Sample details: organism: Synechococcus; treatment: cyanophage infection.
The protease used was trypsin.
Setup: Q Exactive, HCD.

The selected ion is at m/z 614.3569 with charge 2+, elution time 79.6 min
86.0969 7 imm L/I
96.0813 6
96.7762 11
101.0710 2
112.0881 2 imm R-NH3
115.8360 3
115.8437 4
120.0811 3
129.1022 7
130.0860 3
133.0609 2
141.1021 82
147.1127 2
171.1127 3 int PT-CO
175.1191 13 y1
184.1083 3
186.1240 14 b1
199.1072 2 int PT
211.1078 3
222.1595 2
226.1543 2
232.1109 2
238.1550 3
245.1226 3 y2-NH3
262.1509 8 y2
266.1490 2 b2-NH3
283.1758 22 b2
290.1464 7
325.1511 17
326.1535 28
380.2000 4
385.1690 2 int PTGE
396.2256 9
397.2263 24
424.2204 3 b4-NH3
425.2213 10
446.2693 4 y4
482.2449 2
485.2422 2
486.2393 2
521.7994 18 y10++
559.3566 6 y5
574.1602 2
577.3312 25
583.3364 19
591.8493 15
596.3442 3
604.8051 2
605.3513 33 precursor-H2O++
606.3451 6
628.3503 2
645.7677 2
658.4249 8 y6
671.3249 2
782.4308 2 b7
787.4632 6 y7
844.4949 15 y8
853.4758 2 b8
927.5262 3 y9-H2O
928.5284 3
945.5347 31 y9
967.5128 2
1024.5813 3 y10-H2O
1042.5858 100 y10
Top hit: (cam)-KPTGEVLAISR (0.50); else K(cam)PTGEVLAISR (0.40)
The doubt is over which residue is modified.